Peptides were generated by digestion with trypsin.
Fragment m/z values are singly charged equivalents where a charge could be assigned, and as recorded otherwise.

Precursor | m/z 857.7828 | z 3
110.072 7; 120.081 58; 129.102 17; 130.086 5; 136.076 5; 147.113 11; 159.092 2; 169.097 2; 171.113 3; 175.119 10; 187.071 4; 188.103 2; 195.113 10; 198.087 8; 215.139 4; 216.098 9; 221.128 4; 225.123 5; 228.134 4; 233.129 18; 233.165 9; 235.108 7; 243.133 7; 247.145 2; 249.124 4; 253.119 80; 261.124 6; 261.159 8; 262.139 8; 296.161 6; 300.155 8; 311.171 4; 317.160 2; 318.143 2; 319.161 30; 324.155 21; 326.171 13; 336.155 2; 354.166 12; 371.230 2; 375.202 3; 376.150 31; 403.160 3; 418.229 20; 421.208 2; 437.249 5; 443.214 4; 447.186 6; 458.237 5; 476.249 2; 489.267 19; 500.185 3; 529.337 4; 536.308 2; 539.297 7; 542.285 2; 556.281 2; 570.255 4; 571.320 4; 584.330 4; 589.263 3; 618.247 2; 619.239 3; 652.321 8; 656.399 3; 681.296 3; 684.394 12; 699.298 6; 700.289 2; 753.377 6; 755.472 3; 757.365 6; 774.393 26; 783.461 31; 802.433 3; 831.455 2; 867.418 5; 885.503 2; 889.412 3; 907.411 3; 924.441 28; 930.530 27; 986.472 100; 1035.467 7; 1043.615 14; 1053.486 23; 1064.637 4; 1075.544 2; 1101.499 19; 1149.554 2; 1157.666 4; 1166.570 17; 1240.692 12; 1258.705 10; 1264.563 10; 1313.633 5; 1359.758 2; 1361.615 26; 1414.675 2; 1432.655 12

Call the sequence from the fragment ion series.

The precursor has m/z 857.7828 and charge 3+, which gives a neutral mass of 2570.327 Da.

y series, reading in from the C-terminus, initial value water plus a proton (19.018):
y1 147.113: +128.095 = K
y2 262.139: +115.026 = D
y3 319.161: +57.022 = G
y4 418.229: +99.068 = V
y5 489.267: +71.038 = A
y7 753.377: +264.110 = maybe T + Y; order not shown
y8 867.418: +114.041 = N
y9 924.441: +57.023 = G
y10 1053.486: +129.045 = E
y11 1166.570: +113.084 = L/I
y12 1313.633: +147.063 = F
y13 1414.675: +101.042 = T
Intact peptide (MH+) less the final y ion: 1156.66 = an unresolved gap

From the N-terminus, the b series, with one proton (1.007) as its origin:
b 371.230: +370.223 = an unresolved gap
b 684.394: +313.164 = an unresolved gap
b 783.461: +99.067 = V
b 930.530: +147.069 = F
b 1043.615: +113.085 = L/I
b 1157.666: +114.051 = N
b 1258.705: +101.039 = T

From these steps alone: [gap 370.223][gap 313.164]VFLNTFLEGN[gap 264.110]AVGDK. Leu and Ile weigh the same, so both are written L.

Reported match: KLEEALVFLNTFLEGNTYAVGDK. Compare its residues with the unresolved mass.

KLE weighs 370.222, for the gap of 370.223.
EAL weighs 313.164, for the gap of 313.164.
TY weighs 264.111, for the gap of 264.110.
The peptide's calculated mass is 2570.327 Da.

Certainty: very strong
Assigned peaks: 120.081 -> Imm-F; 129.102 -> y1-H2O; 130.086 -> y1-NH3; 136.076 -> Imm-Y; 147.113 -> y1; 228.134 -> AVG internal; 262.139 -> y2; 300.155 -> LEG internal; 318.143 -> TYA-H2O internal; 319.161 -> y3; 336.155 -> TYA internal; 371.230 -> b3; 375.202 -> FLN internal; 418.229 -> y4; 443.214 -> LEEA internal; 476.249 -> FLNT internal; 489.267 -> y5; 656.399 -> a6; 684.394 -> b6; 753.377 -> y7; 755.472 -> a7; 783.461 -> b7; 867.418 -> y8; 907.411 -> y9-NH3; 924.441 -> y9; 930.530 -> b8; 1035.467 -> y10-H2O; 1043.615 -> b9; 1053.486 -> y10; 1149.554 -> y11-NH3; 1157.666 -> b10; 1166.570 -> y11; 1240.692 -> b11-H2O; 1258.705 -> b11; 1313.633 -> y12; 1414.675 -> y13